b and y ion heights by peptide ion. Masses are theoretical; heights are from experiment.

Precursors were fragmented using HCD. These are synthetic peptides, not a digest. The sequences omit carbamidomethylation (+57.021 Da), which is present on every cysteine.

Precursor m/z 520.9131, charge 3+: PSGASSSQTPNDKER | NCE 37
175.12, 179 "y1"
185.09, 131 "b2"
242.11, 64 "b3"
304.16, 41 "y2"
313.15, 87 "b4"
331.17, 22 "y5^2"
379.69, 229 "y6^2"
400.18, 71 "b5"
430.22, 31 "y7^2"
432.26, 187 "y3"
487.21, 36 "b6"
537.76, 43 "y9^2"
547.28, 77 "y4"
574.25, 30 "b7"
581.28, 47 "y10^2"
624.79, 73 "y11^2"
660.31, 22 "y12^2"
661.33, 173 "y5"
688.82, 49 "y13^2"
702.31, 56 "b8"
732.34, 89 "y14^2"
758.38, 999 "y6"
859.43, 248 "y7"
987.49, 54 "y8"
1074.52, 89 "y9"
1161.55, 57 "y10"
1248.58, 22 "y11"

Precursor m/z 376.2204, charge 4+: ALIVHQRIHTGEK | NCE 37
147.11, 999 "y1"
185.13, 244 "b2"
276.16, 133 "y2"
333.18, 431 "y3"
369.20, 308 "y9^3"
434.22, 469 "y4"
484.77, 290 "y8^2"
553.30, 741 "y9^2"
602.83, 202 "y10^2"
968.53, 351 "y8"

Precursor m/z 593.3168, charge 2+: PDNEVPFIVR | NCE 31
175.12, 68 "y1"
213.09, 194 "b2"
274.19, 30 "y2"
316.20, 15 "y5^2"
327.13, 130 "b3"
365.73, 2 "y6^2"
387.27, 17 "y3"
456.17, 335 "b4"
487.28, 2 "y8^2"
534.34, 26 "y4"
555.24, 141 "b5"
631.39, 999 "y5"
652.29, 4 "b6"
730.46, 197 "y6"
799.36, 4 "b7"
859.50, 76 "y7"
912.45, 4 "b8"
973.55, 184 "y8"
1088.57, 179 "y9"

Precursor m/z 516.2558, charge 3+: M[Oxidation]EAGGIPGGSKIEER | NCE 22
175.12, 7 "y1"
277.09, 368 "b2"
304.16, 67 "y2"
348.12, 223 "b3"
405.14, 12 "b4"
409.72, 11 "y7^2"
433.20, 9 "y3"
486.76, 605 "y9^2"
543.30, 25 "y10^2"
546.29, 33 "y4"
571.81, 94 "y11^2"
575.25, 70 "b6"
600.32, 860 "y12^2"
622.30, 30 "b13^2"
635.84, 999 "y13^2"
700.36, 129 "y14^2"
972.51, 72 "y9"

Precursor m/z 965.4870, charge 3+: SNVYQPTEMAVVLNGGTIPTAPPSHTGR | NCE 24
175.12, 42 "y1"
202.08, 394 "b2"
301.15, 348 "b3"
376.20, 41 "y7^2"
464.21, 101 "b4"
510.76, 92 "y10^2"
592.27, 150 "b5"
751.38, 206 "y7"
988.52, 45 "y20^2"
1020.52, 290 "y10"
1133.61, 59 "y11"
1152.09, 999 "y23^2"
1216.12, 195 "y24^2"
1297.66, 208 "y25^2"
1462.74, 48 "y15"